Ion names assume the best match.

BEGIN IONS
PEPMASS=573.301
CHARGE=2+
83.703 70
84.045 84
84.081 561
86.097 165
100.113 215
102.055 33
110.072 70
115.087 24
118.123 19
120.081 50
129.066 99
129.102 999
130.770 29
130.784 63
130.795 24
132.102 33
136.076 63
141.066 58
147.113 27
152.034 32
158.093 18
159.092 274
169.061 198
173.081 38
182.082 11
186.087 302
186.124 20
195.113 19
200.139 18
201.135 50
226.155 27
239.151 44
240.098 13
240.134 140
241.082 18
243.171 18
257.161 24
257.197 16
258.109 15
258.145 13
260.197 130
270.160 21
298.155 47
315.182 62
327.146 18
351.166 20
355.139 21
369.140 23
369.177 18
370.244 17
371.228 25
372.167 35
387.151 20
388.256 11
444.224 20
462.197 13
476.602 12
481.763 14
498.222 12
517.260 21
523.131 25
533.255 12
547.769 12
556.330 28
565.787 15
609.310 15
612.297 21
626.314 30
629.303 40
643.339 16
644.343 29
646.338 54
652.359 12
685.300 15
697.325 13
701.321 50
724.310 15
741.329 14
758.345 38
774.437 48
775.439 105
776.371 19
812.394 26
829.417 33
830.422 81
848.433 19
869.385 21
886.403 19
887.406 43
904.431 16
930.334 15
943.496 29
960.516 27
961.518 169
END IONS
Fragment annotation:
- 84.045: imm(E-H2O)
- 84.081: imm(K-NH3)
- 86.097: imm(L/I)
- 102.055: imm(E)
- 132.102: y1+
- 158.093: a2+
- 159.092: imm(W)
- 169.061: b2-NH3+
- 186.087: b2+
- 243.171: y2-NH3+
- 260.197: y2+
- 355.139: b3-NH3+
- 369.140: int(EEQ-H2O)
- 370.244: y3-H2O+
- 371.228: y3-NH3+
- 372.167: b3+
- 387.151: int(EEQ)
- 388.256: y3+
- 444.224: int(WKE)
- 629.303: b5+
- 646.338: y5+
- 758.345: b6+
- 774.437: y6+
- 869.385: b7-NH3+
- 886.403: b7+
- 943.496: y7-NH3+
- 960.516: y7+
What it could be:
* GQWKEEQKL (confidence 99%)
Mods: none
Elemental formula: C51H80N14O16
Theoretical neutral mass: 1144.5877 Da
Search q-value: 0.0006
Source protein: Protein SEC13 homolog (SEC13, P55735)
Residues: 200-208
Residues whose order the peaks leave open: G1-Q2

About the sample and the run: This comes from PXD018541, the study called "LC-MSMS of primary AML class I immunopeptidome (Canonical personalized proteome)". The biological source of the sample is Homo sapiens. Conditions of this sample: material: leukemic blasts; clinical group: acute myeloid leukemia; extract: MHC class I peptides. Measurement was carried out with no protease digestion. Instrument of acquisition: Q Exactive HF.